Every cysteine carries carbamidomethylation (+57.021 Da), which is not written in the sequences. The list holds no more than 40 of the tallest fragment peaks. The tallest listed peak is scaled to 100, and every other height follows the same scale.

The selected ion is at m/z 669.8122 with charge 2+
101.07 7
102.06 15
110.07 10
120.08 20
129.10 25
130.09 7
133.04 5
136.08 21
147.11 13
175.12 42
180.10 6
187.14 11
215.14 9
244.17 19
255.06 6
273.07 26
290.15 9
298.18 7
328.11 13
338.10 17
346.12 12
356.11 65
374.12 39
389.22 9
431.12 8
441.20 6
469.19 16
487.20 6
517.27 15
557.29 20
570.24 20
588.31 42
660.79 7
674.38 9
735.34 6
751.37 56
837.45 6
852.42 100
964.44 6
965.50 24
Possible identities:
1. [Formyl]-DETLTYAQVDR (90%)
Mods: formylation on the N-terminus; Formula: C56H87N15O23; Monoisotopic mass: 1337.6099 Da; Matched intensity: 72%; Cleavages seen: 9 of 10; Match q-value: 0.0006; Observed mass: 1337.610 Da
Peaks accounted for: {"101.07": "immonium Q", "102.06": "immonium E", "136.08": "immonium Y", "175.12": "y1+", "187.14": "internal TL-CO", "215.14": "internal TL", "255.06": "b2-H2O+", "273.07": "b2+", "290.15": "y2+", "346.12": "a3+", "356.11": "b3-H2O+", "374.12": "b3+", "389.22": "y3+", "469.19": "b4-H2O+", "487.20": "b4+", "517.27": "y4+", "570.24": "b5-H2O+", "588.31": "y5+", "751.37": "y6+", "852.42": "y7+", "965.50": "y8+"}

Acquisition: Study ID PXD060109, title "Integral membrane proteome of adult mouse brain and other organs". The sample is from Mus musculus. Recorded for this sample: genotype: wild type; material: kidney; extract: integral membrane fraction (carbonate-extracted); time: adult. The enzyme used for digestion was trypsin.